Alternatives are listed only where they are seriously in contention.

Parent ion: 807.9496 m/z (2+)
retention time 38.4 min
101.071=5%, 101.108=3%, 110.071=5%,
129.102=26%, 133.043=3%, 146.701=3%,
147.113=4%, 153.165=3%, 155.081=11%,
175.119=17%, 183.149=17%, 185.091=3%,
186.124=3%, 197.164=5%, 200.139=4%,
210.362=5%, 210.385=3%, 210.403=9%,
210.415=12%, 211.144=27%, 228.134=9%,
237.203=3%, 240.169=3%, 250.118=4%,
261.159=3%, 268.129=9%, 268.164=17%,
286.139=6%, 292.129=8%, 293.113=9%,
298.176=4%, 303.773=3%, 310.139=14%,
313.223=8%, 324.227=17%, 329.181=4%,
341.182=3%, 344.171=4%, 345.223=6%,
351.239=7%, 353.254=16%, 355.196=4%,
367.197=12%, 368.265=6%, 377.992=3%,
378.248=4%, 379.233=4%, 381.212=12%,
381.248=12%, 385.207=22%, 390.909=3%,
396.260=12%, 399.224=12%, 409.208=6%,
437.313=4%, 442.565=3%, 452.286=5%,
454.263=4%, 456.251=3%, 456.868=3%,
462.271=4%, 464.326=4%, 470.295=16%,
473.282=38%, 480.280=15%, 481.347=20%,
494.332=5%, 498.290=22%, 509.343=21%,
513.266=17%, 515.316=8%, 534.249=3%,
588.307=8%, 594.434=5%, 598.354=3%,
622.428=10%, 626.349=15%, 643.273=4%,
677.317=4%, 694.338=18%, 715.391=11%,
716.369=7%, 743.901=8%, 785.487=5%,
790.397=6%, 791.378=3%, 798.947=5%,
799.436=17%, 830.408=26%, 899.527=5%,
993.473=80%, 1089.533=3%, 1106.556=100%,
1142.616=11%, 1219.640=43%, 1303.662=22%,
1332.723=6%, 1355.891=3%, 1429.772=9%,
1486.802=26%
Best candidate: KGPLIIYNQDQGIR
Assignment confidence: confident
Alternatives: none
Molecular formula: C72H119N21O21
Matched intensity: 58%
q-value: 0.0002
Neutral mass: 1613.885 Da
Residues the ladder does not order: G12-I13
Peaks accounted for: {"imm(Q)": 101.071, "a1": 101.108, "int. GP": 155.081, "y1": 175.119, "int. PL-CO": 183.149, "b2": 186.124, "int. PL": 211.144, "int. GPL": 268.164, "int. PLI": 324.227, "y3": 345.223, "a4": 368.265, "b4-H2O": 378.248, "b4-NH3": 379.233, "int. GPLI": 381.248, "b4": 396.260, "int. PLII": 437.313, "y4-NH3": 456.251, "y4": 473.282, "a5": 481.347, "b5": 509.343, "y5": 588.307, "a6": 594.434, "b6": 622.428, "y12 2+": 715.391, "y6": 716.369, "y13 2+": 743.901, "b7": 785.487, "precursor-H2O 2+": 798.947, "precursor-NH3 2+": 799.436, "y7": 830.408, "b8": 899.527, "y8": 993.473, "y9-NH3": 1089.533, "y9": 1106.556, "b10": 1142.616, "y10": 1219.640, "y11": 1332.723, "y12": 1429.772, "y13": 1486.802}

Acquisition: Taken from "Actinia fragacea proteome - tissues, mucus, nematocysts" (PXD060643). Sampled organism(s): Actinia fragacea. Sample details: material: nematocysts; extract: SDT buffer protein extract, trypsin digest. Proteins were cut into peptides with trypsin. The experiment used Q Exactive HF as its mass spectrometer.